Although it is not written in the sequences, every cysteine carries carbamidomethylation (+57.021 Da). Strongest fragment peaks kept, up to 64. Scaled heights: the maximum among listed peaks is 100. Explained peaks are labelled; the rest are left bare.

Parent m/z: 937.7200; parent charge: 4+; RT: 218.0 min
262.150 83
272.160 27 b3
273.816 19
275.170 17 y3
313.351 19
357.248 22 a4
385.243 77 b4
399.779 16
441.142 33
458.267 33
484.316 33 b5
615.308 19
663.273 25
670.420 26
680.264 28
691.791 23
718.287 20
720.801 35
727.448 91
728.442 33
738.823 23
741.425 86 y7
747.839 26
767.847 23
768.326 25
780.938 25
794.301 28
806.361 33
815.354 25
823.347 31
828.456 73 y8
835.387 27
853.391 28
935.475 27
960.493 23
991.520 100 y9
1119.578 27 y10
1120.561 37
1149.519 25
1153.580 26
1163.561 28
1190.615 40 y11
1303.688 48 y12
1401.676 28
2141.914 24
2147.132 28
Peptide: ASLLVSNQN[Deamidated]GNMYTSSVYGSLASVLAQYSPQQLAGK [tentative, 50%]; alternatively ASLLVSN[Deamidated]QNGNMYTSSVYGSLASVLAQYSPQQLAGK [doubtful, 10%]; alternatively ASLLVSNQNGN[Deamidated]MYTSSVYGSLASVLAQYSPQQLAGK [doubtful, 10%]; alternatively ASLLVSNQNGNMYTSSVYGSLASVLAQYSPQQLAGK with an M+1 precursor [doubtful, 10%]

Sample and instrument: Source organism: Homo sapiens. enzyme=trypsin. Fragmented using HCD.